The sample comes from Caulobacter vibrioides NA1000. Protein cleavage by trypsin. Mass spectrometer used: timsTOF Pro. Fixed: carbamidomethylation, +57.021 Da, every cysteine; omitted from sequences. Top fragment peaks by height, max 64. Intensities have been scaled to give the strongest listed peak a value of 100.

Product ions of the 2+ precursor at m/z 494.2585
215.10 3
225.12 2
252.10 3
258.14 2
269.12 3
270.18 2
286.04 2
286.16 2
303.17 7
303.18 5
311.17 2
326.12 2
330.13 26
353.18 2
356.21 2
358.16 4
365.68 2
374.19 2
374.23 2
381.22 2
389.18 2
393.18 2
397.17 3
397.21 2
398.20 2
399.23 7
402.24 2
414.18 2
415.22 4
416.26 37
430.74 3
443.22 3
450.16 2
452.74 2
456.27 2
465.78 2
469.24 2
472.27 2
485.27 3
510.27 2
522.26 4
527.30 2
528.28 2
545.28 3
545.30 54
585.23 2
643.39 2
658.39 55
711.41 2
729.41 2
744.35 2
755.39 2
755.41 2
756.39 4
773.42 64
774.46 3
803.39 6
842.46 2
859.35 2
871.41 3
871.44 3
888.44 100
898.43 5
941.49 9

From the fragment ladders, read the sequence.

The precursor, m/z 494.2585 with charge state 2+, has neutral mass 986.502 Da.

y series (read from the C-terminus; start 19.018, water plus a proton):
y2 303.18: +284.16 = possibly Q + R (order not shown)
y3 416.26: +113.08 = L/I
y4 545.30: +129.04 = E
y5 658.39: +113.09 = L/I
y6 773.42: +115.03 = D
y7 888.44: +115.02 = D
From: last y ion; to: whole peptide (MH+); difference: 99.07 = V

Here is the b series, read from the N-terminus and starting from a proton (1.007):
b2 215.10: +214.09 = possibly D + V (order not shown)
b3 330.13: +115.03 = D
b4 443.22: +113.09 = L/I

From these steps alone: VDDLEL<gap 284.16>. Read L as L or I.

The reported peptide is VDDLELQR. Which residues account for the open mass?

Gap 284.16 -> QR (284.160)
Total: 986.503 Da calculated, 986.502 Da from the precursor.

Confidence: 0.99
Fragment ions:
888.44 y7
773.42 y6
658.39 y5
545.30 y4
416.26 y3
330.13 b3
399.23 y3-NH3
303.18 y2
415.22 a4
756.39 y6-NH3
358.16 DLE internal
215.10 b2
443.22 b4
871.41 y7-NH3
528.28 y4-NH3
527.30 y4-H2O
755.41 y6-H2O